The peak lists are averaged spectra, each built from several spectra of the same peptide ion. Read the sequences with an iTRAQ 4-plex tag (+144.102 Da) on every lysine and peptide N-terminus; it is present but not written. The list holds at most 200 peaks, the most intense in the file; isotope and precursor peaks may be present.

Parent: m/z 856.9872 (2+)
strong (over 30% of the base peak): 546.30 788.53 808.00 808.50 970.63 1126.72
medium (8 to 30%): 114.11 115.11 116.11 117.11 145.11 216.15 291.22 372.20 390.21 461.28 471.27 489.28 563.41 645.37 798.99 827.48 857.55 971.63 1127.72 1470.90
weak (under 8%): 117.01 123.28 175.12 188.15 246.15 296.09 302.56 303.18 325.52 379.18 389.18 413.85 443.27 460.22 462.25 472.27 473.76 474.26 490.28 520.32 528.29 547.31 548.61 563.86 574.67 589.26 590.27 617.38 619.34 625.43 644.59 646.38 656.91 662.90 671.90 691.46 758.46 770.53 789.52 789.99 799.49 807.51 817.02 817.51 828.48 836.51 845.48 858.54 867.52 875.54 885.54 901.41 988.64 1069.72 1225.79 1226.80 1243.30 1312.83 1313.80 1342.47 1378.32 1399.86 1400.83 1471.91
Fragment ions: y1 (291.22), y2 (563.41), y4 (788.53), b1 (216.15), b2 (303.18), b3 (390.21), b4 (489.28), b5 (546.30), b6 (645.37), b7 (758.46), y6-H3PO4 (970.63), y8-H3PO4 (1126.72), y8-H3PO4(2+) (563.86), y9-H3PO4 (1225.79), y10-H3PO4 (1312.83), y10-H3PO4(2+) (656.91), y11-H3PO4 (1399.86), b3-H2O (372.20), b4-H2O (471.27), b5-H2O (528.29), b8-H3PO4 (827.48), a1 (188.15), a4 (461.28), a6 (617.38), precursor-H3PO4(2+) (808.00), intact tag (145.11), tag reporter (114.11), tag reporter (115.11), tag reporter (116.11), tag reporter (117.11), b4-H2O 13C (472.27), b4 13C (490.28), b5 13C (547.31), b6 13C (646.38), y4 13C (789.52), precursor-H3PO4(2+) 13C (808.50), b8-H3PO4 13C (828.48), y6-H3PO4 13C (971.63), y8-H3PO4 13C (1127.72), y9-H3PO4 13C (1226.80)
ID: ASSVGVLS[Phospho]PQKK
Assignment confidence: 99%
Chemical formula: C64[13C]9H130N18[15N]3O23P
Residues whose order the peaks leave open: P9-Q10

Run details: In terms of species, the sample is from Mus musculus. Ions fragmented via HCD.